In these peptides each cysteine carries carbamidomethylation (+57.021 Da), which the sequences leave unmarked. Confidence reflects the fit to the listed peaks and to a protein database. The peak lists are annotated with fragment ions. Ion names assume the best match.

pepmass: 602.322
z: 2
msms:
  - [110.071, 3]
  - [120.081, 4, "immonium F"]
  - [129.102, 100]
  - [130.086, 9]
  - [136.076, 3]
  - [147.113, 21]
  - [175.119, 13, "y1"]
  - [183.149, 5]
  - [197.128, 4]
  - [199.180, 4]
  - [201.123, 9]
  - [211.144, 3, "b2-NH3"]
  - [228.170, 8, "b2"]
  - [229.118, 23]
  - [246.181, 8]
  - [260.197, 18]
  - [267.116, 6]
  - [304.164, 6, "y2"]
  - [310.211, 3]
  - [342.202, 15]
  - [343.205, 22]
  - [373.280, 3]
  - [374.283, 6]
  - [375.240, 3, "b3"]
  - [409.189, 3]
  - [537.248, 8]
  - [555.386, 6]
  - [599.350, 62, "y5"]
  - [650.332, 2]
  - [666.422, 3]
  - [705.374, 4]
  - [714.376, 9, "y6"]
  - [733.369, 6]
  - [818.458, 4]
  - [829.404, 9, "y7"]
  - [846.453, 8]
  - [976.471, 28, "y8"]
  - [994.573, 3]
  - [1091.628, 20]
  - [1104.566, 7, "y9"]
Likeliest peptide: VKFDDPVVER
Certainty: 99%
Modifications: none; Explained intensity: 32%; Bonds covered: 7 of 9; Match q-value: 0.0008

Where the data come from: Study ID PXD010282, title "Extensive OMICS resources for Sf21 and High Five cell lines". The study's record names Spodoptera frugiperda and Trichoplusia ni. Proteins were proteolysed with trypsin. The software merged each recognised isotope cluster into one peak at charge 1.